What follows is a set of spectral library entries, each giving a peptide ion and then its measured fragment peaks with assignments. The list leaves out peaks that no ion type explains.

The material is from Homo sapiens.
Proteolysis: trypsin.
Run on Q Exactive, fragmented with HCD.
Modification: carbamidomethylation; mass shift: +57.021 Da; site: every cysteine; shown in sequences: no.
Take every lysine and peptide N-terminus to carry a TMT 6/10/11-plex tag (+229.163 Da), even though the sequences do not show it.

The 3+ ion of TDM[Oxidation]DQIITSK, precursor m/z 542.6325
230.170 = 58 [tag ion]
331.217 = 7 [b1+]
376.275 = 65 [y1+]
446.245 = 39 [b2+]
463.307 = 57 [y2+]
529.282 = 6 [b3-CH4SO+]
564.355 = 100 [y3+]
593.281 = 27 [b3+]
644.308 = 34 [b4-CH4SO+]
677.439 = 49 [y4+]
708.307 = 37 [b4+]
772.366 = 26 [b5-CH4SO+]
808.370 = 9 [a5+]
836.364 = 48 [b5+]
949.450 = 10 [b6+]
How sure: 0.99

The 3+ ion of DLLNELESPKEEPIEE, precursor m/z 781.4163
230.170 = 100 [tag ion]
259.093 = 55 [y2-H2O+]
340.188 = 12 [internal-EPI]
345.198 = 30 [b1+]
430.287 = 10 [a2+]
458.281 = 45 [b2+]
487.241 = 19 [y4+]
571.366 = 43 [b3+]
584.363 = 15 [internal-PKE]
685.409 = 66 [b4+]
713.405 = 24 [internal-PKEE]
786.456 = 17 [a5+]
814.452 = 75 [b5+]
820.418 = 33 [y12-H2O++]
863.985 = 15 [b11++]
927.536 = 21 [b6+]
928.511 = 24 [b12++]
1056.577 = 17 [b7+]
How sure: 0.99

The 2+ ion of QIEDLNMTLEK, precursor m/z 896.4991
230.170 = 100 [tag ion]
330.235 = 12 [a1+]
358.229 = 41 [b1+]
376.276 = 42 [y1+]
443.320 = 6 [a2+]
471.313 = 13 [b2+]
505.319 = 6 [y2+]
600.354 = 7 [b3+]
618.404 = 6 [y3+]
715.383 = 38 [b4+]
719.449 = 5 [y4+]
828.465 = 6 [b5+]
850.495 = 7 [y5+]
942.506 = 7 [b6+]
964.528 = 5 [y6+]
1077.622 = 6 [y7+]
1192.641 = 5 [y8+]
1434.774 = 7 [y10+]
How sure: 0.99